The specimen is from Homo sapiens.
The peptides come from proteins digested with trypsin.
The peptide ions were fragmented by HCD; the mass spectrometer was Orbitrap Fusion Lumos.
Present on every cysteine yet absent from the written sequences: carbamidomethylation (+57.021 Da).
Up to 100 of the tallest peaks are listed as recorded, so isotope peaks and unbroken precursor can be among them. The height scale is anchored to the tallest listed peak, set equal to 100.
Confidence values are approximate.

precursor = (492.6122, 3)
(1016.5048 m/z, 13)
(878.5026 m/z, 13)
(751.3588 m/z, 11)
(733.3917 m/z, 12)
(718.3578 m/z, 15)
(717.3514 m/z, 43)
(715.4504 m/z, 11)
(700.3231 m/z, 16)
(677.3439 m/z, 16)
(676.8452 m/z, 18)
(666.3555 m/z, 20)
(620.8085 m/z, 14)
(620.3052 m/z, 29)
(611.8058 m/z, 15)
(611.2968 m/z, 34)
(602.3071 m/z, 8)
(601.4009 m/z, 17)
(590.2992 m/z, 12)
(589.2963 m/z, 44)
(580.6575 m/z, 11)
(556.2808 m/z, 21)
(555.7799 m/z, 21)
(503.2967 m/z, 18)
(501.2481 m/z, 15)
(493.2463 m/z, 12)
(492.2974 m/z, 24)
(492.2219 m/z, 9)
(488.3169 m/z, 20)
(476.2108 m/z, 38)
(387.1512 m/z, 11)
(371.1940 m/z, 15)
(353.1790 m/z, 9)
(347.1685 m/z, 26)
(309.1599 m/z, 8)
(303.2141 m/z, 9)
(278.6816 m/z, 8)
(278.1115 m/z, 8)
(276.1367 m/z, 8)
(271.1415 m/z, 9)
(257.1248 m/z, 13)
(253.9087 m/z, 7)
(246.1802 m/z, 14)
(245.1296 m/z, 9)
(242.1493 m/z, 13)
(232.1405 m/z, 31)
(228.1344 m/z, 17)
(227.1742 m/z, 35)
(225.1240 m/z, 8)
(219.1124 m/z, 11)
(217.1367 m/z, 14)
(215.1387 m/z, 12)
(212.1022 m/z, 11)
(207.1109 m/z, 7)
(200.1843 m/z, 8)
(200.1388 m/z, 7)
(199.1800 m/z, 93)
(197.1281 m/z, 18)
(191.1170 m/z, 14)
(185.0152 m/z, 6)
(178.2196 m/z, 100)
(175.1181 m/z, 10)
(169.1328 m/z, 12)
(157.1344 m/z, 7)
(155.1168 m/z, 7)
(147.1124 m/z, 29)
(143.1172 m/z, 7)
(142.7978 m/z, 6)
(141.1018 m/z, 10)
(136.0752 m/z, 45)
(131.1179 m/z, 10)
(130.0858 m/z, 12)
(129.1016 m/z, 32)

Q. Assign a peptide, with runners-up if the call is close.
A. LQELNYNLK[GG]VK
How sure: almost certain, 99%

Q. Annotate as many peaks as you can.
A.
147.1124  y1
246.1802  y2
488.3169  y3
601.4009  y4
715.4504  y5
878.5026  y6
242.1493  b2
371.1940  b3
129.1016  y1-H2O
130.0858  y1-NH3
225.1240  b2-NH3
353.1790  b3-H2O
136.0752  imm. Y

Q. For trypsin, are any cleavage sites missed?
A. It has none.

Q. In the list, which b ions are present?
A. b2 and b3.

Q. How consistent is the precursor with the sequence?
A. Calculated m/z 492.6121 implies an error of +0.3 ppm.

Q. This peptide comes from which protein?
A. Signal transducer and activator of transcription 1-alpha/beta (STAT1, P42224), residues 351 to 361.